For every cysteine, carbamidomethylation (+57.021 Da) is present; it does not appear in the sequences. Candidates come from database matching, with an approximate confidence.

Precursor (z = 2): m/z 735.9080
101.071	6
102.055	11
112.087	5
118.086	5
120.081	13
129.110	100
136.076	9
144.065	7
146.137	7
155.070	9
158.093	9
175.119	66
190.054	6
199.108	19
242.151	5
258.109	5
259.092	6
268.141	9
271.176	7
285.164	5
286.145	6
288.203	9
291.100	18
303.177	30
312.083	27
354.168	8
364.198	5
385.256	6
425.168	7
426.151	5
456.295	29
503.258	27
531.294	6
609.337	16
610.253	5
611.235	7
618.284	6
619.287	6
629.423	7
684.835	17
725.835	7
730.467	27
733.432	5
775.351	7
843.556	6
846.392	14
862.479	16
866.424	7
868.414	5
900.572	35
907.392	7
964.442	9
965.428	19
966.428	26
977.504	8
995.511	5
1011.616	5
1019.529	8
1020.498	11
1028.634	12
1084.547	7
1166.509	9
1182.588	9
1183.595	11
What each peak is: 175.12 [y1]; 288.20 [y2]; 733.43 [y6]; 862.48 [y7]; 977.50 [y8]; 268.14 [b2]; 609.34 [b5]; 1084.55 [b9]; 158.09 [y1-NH3]; 271.18 [y2-NH3]; 364.20 [b3-NH3]; 101.07 [imm. Q]; 102.06 [imm. E]; 112.09 [imm. R-NH3]; 120.08 [imm. F]
Proposed peptides:
  (pyro)-QRLLDEQFAVLR (0.99)
PTMs: cyclisation to pyroglutamate on the N-terminus; Precursor error: +1.6 ppm; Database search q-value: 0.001; Protein: Huntingtin-interacting protein 1-related protein (HIP1R, O75146); Species: Homo sapiens; Measured neutral mass: 1469.801 Da

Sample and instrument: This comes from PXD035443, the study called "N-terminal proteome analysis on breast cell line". The sample derives from Homo sapiens. Sample details: material: cells; extract: N-terminal peptide enrichment; fraction: high-pH reversed-phase fraction 04. Cleavage enzyme: trypsin. The peptide ions were fragmented by HCD; the mass spectrometer was Q Exactive.